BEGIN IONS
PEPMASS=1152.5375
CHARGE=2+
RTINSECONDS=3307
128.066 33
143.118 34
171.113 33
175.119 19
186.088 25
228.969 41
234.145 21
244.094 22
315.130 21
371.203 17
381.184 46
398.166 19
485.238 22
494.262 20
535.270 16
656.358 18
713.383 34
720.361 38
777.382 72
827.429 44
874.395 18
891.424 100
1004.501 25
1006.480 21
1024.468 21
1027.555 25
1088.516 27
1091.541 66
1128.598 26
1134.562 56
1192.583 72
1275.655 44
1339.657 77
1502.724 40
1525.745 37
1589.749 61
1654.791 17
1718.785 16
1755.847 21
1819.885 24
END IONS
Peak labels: 234.145 = y2+ +SK, 381.184 = y3+ +M(ox), 494.262 = y4+ +I, 720.361 = y6+ +PE, 777.382 = y7+ +G, 891.424 = y8+ +N, 1004.501 = y9+ +I, 1091.541 = y10+ +S, 1192.583 = y11+ +T, 1339.657 = y12+ +F, 1502.724 = y13+ +Y, 1589.749 = y14+ +S, 1718.785 = y15+ +E, 171.113 = b2+ +AV, 485.238 = b5+ +ANE, 656.358 = y6-CH4SO+, 713.383 = y7-CH4SO+, 827.429 = y8-CH4SO+, 874.395 = y8-NH3+, 1275.655 = y12-CH4SO+, 1525.745 = y14-CH4SO+, 1654.791 = y15-CH4SO+, 1755.847 = y16-CH4SO+, 143.118 = a2+, 186.088 = internal-AN, 244.094 = internal-NE, 315.130 = internal-ANE, 398.166 = internal-NGPE
Leading candidate: AVANETESYFTSINGPEIM(ox)SK
Reliability: secure
Not ruled out: none
Elemental formula: C99H154N24O37S | Explained intensity: 77% | Bonds covered: 15 of 20 | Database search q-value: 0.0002 | Order taken from the database: A1-V2, A3-E5, P16-E17, S20-K21

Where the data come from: Sample conditions: organism: Metallosphaera javensis and Candidatus Micrarchaeota ARM-1; material: whole cells; treatment: co-culture with symbiont ARM-1. Cleaved with trypsin. Instrument used: Orbitrap Exploris 480. Fragmentation used: HCD.